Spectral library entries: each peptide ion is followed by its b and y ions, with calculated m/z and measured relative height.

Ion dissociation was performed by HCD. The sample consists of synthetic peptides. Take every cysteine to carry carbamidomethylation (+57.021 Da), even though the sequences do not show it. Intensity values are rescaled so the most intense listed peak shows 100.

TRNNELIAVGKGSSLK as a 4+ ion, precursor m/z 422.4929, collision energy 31
147.113	33	y1
243.625	6	b4++
258.156	7	b2
260.197	6	y2
308.146	25	b5++
310.192	3	y6++
320.534	1	y10+++
338.703	26	y7++
347.229	5	y3
364.688	2	b6++
372.199	12	b3
388.237	49	y8++
423.756	100	y9++
434.261	6	y4
480.298	57	y10++
486.242	52	b4
491.282	30	y5
529.306	4	y15+++
536.840	12	y11++
601.361	3	y12++
615.284	88	b5
619.377	7	y6
658.383	4	y13++
676.399	69	y7
728.369	25	b6
775.467	25	y8
841.453	2	b7
846.504	27	y9
959.588	1	y10

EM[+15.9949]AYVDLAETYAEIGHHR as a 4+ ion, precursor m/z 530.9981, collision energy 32
175.119	54	y1
225.122	8	y3++
277.085	14	b2
310.175	21	y5++
312.178	30	y2
348.122	18	b3
374.696	11	y6++
410.215	58	y7++
449.237	21	y3
491.746	70	y8++
506.258	82	y4
511.186	27	b4
542.270	100	y9++
606.791	86	y10++
610.254	19	b5
619.342	45	y5
642.310	70	y11++
725.281	70	b6
748.385	40	y6
819.422	58	y7
838.365	21	b7
982.485	11	y8

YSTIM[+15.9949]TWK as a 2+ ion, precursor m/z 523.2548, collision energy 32
147.113	28	y1
251.103	41	b2
333.192	20	y2
347.683	8	y5++
352.150	2	b3
398.207	7	y6++
434.240	29	y3
465.234	2	b4
581.275	61	y4
694.359	45	y5
795.407	98	y6
882.439	100	y7
899.397	3	b7

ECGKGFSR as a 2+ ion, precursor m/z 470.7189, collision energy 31
175.119	29	y1
290.081	22	b2
326.182	15	y6++
406.198	61	y7++
409.219	10	y3
466.241	100	y4
594.336	12	y5
651.357	73	y6

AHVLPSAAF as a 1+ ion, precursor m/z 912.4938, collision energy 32
166.086	1	y1
209.103	37	b2
237.123	1	y2
308.172	100	b3
421.256	25	b4
492.245	20	y5
605.329	10	y6
605.341	10	b6
676.378	3	b7
747.415	3	b8

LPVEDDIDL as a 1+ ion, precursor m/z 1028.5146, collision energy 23
439.255	17	b4
554.282	11	b5
669.309	43	b6
719.309	15	y6
782.393	97	b7
897.420	100	b8
915.431	24	y8

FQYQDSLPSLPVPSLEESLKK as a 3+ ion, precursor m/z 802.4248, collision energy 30
147.113	9	y1
275.208	5	y2
276.134	42	b2
439.198	6	b3
515.793	64	y9++
567.256	4	b4
613.853	20	y11++
762.438	20	y14++
769.315	6	b6
882.399	30	b7
933.525	11	y8
1030.578	100	y9
1065.570	8	y19++
1129.646	8	y10
1179.568	8	b10
1226.699	64	y11
1523.868	14	y14